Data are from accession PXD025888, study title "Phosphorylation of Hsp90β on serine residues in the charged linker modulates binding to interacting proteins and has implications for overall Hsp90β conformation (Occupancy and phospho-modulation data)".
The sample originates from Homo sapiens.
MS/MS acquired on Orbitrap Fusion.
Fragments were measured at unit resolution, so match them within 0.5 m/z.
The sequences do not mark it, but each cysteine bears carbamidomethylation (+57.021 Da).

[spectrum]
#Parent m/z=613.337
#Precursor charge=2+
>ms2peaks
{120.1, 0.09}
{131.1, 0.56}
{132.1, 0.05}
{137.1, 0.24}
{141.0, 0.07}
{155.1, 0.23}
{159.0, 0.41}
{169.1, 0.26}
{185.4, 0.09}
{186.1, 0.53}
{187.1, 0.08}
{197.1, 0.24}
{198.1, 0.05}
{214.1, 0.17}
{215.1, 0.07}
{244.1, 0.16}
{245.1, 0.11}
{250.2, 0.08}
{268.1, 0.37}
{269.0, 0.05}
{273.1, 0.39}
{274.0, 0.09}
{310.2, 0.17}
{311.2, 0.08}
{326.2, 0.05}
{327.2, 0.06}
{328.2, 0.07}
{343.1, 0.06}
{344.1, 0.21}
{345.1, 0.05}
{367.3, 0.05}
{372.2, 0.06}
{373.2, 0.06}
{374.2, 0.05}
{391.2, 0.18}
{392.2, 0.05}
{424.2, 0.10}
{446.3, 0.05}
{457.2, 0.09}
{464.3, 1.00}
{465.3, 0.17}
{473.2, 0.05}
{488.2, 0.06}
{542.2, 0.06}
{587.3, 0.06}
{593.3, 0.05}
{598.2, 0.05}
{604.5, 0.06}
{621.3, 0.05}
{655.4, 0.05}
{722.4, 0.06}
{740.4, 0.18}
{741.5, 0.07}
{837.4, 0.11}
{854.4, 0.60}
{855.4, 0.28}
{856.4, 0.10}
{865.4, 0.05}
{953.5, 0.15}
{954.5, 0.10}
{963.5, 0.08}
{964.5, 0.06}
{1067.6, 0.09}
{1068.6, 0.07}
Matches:
#1 SANVNEFPVLK[Label:13C(6)15N(2)]: 0.99
Intensity explained: 62% | Protein: Exportin-2 (CSE1L, P55060) | Position in protein: 471-481 | Observed mass: 1224.659 Da
Ion assignments:
- 155.1: y1 +K[Label:13C(6)15N(2)]
- 268.1: y2 +L
- 367.3: y3 +V
- 464.3: y4 +P
- 740.4: y6 +EF
- 854.4: y7 +N
- 953.5: y8 +V
- 1067.6: y9 +N
- 159.0: b2 +SA
- 273.1: b3 +N
- 372.2: b4 +V
- 137.1: y1-H2O
- 250.2: y2-H2O
- 446.3: y4-H2O
- 593.3: y5-H2O
- 722.4: y6-H2O
- 837.4: y7-NH3
- 141.0: b2-H2O
- 598.2: b6-NH3
- 131.1: a2
- 344.1: a4
- 587.3: a6
- 604.5: precursor-H2O²⁺
- 120.1: immonium F
- 465.3: y4+i
- 741.5: y6+i
- 855.4: y7+i
- 954.5: y8+i
- 1068.6: y9+i